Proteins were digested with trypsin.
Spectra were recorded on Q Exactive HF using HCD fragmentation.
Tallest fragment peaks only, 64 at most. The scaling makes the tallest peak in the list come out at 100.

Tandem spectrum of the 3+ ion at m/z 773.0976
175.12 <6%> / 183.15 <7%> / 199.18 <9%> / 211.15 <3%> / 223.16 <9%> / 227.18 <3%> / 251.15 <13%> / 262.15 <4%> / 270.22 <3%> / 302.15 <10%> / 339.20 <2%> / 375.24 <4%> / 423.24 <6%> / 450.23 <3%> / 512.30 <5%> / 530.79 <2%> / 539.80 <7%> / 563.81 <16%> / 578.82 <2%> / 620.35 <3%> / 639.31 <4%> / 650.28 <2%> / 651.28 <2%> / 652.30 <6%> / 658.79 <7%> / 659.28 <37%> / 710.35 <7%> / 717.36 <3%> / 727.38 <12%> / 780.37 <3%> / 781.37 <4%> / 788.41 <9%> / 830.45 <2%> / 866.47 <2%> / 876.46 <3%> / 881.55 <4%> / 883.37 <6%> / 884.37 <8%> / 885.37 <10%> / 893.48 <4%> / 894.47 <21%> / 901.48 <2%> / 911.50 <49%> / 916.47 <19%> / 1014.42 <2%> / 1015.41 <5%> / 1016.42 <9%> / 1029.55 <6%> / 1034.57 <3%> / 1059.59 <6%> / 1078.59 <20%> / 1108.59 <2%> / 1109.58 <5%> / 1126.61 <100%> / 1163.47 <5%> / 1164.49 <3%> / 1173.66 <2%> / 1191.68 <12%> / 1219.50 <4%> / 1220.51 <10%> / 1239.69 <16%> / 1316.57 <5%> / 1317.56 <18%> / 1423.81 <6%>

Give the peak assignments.
175.12 [y1], 183.15 [LP-28 internal], 211.15 [LP internal], 223.16 [a2], 251.15 [b2], 262.15 [y2], 339.20 [PIQ internal], 375.24 [y3], 423.24 [b4], 450.23 [y7-17(2+)], 512.30 [y4], 530.79 [b9-18(2+)], 539.80 [b9(2+)], 563.81 [y9(2+)], 620.35 [y10(2+)], 639.31 [b6], 710.35 [b7], 788.41 [y6], 866.47 [a8], 876.46 [b8-18], 894.47 [b8], 916.47 [y7], 1029.55 [y8], 1078.59 [b9], 1108.59 [y9-18], 1109.58 [y9-17], 1126.61 [y9], 1173.66 [b10-18], 1191.68 [b10], 1239.69 [y10], 1423.81 [y11]

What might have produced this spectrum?
1. HLTASEAK[Propionyl]K[Propionyl]LPIQEFHLSR (90%)

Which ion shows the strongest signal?
m/z 1126.61 is y9: the last 9 residues (PIQEFHLSR), charge 1+.

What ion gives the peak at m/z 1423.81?
The peak at m/z 1423.81 comes from y11, that is, the last 11 residues (KLPIQEFHLSR), charge 1+.